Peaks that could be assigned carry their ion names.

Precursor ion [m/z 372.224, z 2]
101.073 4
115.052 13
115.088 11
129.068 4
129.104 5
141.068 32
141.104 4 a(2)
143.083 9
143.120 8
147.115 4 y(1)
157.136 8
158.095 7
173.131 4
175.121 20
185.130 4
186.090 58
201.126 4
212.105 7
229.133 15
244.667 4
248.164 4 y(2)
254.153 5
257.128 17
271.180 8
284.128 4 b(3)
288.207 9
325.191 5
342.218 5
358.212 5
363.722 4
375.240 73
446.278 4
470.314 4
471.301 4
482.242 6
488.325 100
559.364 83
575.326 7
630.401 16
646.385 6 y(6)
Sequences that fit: {"PADVLTK": "50%", "other": "50%"}
Precursor neutral mass: 742.433 Da

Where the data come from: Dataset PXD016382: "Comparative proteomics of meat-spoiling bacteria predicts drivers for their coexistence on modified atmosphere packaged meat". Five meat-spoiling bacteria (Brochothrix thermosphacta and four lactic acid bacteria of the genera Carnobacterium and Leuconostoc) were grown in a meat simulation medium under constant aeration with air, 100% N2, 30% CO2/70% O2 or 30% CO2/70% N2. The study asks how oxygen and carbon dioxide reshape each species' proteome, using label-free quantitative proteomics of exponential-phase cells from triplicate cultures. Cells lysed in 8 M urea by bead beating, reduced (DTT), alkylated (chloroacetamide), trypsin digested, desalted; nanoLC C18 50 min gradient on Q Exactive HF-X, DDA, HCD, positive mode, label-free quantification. The sample was digested using trypsin. Tandem mass spectra were obtained on Q Exactive HF-X by means of HCD fragmentation.